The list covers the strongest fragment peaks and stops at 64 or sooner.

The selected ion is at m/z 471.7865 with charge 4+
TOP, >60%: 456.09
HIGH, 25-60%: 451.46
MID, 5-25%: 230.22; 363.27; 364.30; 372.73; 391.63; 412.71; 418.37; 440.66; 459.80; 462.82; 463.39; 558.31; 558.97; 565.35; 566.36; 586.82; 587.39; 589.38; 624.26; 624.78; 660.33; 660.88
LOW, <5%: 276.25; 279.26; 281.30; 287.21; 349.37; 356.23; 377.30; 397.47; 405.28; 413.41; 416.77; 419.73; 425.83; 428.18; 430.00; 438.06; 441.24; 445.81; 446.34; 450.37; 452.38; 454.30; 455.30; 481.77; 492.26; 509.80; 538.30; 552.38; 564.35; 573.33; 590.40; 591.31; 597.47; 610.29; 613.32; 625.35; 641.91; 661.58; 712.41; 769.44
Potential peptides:
* [TMTpro]-LFFGPQHRPVILR - firm
Monoisotopic mass: 1883.1218 Da | Explained intensity: 28% | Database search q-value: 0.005 | Observed mass: 1883.117 Da
Ions assigned:
372.73 → y9(3+)
391.63 → y10(3+)
418.37 → b1
440.66 → y11(3+)
445.81 → y7(2+)
509.80 → y8(2+)
558.31 → y9(2+)
565.35 → b2
586.82 → y10(2+)
660.33 → y11(2+)
712.41 → b3
769.44 → b4

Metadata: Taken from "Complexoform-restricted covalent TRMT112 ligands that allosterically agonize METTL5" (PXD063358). Organism of origin: Homo sapiens. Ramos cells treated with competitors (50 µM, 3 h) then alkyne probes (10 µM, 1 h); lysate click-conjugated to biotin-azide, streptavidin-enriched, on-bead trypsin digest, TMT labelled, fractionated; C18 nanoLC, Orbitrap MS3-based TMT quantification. Sample conditions: strain: Ramos; material: cells; extract: streptavidin enrichment of probe-labelled proteins (protein-directed ABPP); method: TMT multiplex, MS3, Orbitrap; multiplexed conditions: DMSO or competitors FWG-1A, FWG-1B, FWG-2A, FWG-2B (50 µM, 3 h) followed by alkyne probes FWG-3A, FWG-3B, FWG-4A, FWG-4B (10 µM, 1 h); fraction: 08. The protease here was trypsin. MS/MS fragmentation: CID. Expect fragment mass errors of up to 0.5 m/z.